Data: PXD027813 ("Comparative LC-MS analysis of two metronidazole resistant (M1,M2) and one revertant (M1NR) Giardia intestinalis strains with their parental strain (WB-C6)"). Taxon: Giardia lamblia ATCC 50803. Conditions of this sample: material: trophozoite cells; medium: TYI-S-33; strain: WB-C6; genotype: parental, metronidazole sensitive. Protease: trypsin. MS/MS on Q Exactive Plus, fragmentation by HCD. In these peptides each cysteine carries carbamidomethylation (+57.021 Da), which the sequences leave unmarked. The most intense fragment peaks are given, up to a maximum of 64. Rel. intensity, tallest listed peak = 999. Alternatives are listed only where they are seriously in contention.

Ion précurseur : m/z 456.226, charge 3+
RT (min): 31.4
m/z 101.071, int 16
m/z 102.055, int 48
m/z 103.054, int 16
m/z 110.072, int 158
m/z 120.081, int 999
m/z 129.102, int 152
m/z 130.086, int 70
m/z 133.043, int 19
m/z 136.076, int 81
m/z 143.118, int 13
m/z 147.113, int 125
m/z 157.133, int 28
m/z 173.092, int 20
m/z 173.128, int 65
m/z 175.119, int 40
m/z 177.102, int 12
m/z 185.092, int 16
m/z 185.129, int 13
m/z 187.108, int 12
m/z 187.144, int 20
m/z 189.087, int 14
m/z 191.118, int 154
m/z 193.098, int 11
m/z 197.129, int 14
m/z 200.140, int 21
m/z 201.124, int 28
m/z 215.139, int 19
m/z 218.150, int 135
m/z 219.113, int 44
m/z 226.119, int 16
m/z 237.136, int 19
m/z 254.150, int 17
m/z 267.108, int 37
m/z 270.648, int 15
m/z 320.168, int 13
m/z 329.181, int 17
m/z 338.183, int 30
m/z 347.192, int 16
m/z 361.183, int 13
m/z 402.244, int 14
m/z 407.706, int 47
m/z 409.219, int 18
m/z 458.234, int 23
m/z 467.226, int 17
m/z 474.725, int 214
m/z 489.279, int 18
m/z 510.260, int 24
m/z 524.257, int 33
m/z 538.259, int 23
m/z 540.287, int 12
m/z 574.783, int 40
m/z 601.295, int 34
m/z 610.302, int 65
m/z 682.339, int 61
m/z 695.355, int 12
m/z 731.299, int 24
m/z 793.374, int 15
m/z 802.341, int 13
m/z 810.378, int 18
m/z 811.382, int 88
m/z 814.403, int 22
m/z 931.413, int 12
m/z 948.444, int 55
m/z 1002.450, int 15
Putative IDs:
#1 FATVHEATYEAK - secure
Modifications: none | Calculated mass: 1365.6565 Da | Intensity explained: 81% | Bonds covered: 10 of 11 | Measured neutral mass: 1365.656 Da | Order taken from the database: A7-T8
Assignments: 102.06 = imm(E); 110.07 = imm(H); 120.08 = imm(F); 129.10 = y1-H2O; 130.09 = y1-NH3; 136.08 = imm(Y); 147.11 = y1; 173.09 = int AT; 191.12 = a2; 200.14 = y2-H2O; 201.12 = y2-NH3; 218.15 = y2; 219.11 = b2; 237.14 = int VH; 267.11 = int HE; 329.18 = y3-H2O; 338.18 = int TVH; 347.19 = y3; 409.22 = int ATVH; 467.23 = int TVHE; 474.73 = y8²⁺; 510.26 = y4; 524.26 = y9²⁺; 574.78 = y10²⁺; 601.30 = y11-H2O²⁺; 610.30 = y11²⁺; 682.34 = y6; 793.37 = y7-H2O; 811.38 = y7; 931.41 = y8-NH3; 948.44 = y8